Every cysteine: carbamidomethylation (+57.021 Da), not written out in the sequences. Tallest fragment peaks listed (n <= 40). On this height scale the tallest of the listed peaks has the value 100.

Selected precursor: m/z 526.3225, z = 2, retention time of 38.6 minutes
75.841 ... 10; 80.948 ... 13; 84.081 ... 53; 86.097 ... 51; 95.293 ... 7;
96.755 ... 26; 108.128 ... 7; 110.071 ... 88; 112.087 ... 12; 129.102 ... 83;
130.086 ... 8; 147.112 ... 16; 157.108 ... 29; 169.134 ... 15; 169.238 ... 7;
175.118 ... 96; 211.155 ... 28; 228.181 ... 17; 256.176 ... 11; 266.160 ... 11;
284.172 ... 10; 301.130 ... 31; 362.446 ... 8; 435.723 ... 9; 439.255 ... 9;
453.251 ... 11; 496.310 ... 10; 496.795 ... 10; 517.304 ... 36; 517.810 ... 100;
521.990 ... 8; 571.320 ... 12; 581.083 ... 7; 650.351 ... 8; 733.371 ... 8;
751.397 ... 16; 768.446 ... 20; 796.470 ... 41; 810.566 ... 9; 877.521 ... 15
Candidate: RVPKPVAER 90%
Chemical formula: C46H82N16O12; Precursor error: +0.6 ppm; Matched intensity: 40%; Bond coverage: 3 of 8; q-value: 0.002; Protein match: Eukaryotic translation initiation factor 3 subunit G (TRIADDRAFT_63662, B3RPB6); Protein positions: 98-106; Precursor neutral mass: 1050.630 Da; Order not fixed by the main ion series: R1-V2, P3-K4, P5-E8
Peak annotations: 175.118 = y1 | 571.320 = y5 | 796.470 = y7 | 256.176 = b2 | 877.521 = b8 | 157.108 = y1-H2O | 228.181 = a2 | 517.810 = precursor-NH3²⁺ | 84.081 = Imm-K-NH3 | 112.087 = Imm-R-NH3

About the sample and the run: The specimen is from Trichoplax sp. H2. Experimental condition: material: whole animals. enzyme=trypsin. Fragmentation by HCD; spectra measured on Q Exactive.